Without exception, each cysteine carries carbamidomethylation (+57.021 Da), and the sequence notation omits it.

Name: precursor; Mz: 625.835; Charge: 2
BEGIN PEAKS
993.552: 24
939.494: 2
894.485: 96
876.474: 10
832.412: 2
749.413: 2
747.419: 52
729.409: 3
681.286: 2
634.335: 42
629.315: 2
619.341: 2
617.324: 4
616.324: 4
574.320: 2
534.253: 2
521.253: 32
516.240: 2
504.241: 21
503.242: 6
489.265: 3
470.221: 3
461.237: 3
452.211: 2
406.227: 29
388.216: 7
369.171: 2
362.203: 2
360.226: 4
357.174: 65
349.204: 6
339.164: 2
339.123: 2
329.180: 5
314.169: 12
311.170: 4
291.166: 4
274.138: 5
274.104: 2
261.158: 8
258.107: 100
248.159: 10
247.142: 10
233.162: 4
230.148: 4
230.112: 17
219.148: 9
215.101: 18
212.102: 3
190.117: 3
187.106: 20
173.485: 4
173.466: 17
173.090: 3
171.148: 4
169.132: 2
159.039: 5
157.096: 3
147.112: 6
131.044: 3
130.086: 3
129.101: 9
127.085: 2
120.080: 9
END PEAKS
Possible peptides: {"[Carbamyl]-DVVFLIDGTTK": "90%"}
Modifications: carbamylation on the N-terminus
Chemical formula: C56H91N13O19
Calculated monoisotopic mass: 1249.6554 Da
Matched intensity: 82%
Cleavages seen: 10 of 10
Observed mass: 1249.655 Da
Order not fixed by the main ion series: none
Identified fragments: 258.107 b2, 894.485 y8, 357.174 b3, 747.419 y7, 634.335 y6, 521.253 y5, 406.227 y4, 993.552 y9, 504.241 b4, 230.112 a2, 247.142 VF internal, 248.159 y2, 876.474 y8-18, 219.148 VF-28 internal, 129.101 y1-18, 120.080 Imm-F, 261.158 FL internal, 388.216 y4-18, 503.242 y5-18, 349.204 y3, 147.112 y1, 159.039 b1, 329.180 a3, 233.162 FL-28 internal, 617.324 b5, 360.226 VFL internal, 616.324 y6-18, 230.148 y2-18, 130.086 y1-17, 131.044 a1, 729.409 y7-18, 489.265 FLID internal, 339.164 b3-18, 274.104 DGT internal

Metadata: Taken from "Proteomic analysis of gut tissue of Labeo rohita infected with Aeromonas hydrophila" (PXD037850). This one is from Labeo rohita. Digested with trypsin. Mass spectrometer Orbitrap Fusion, fragmentation HCD.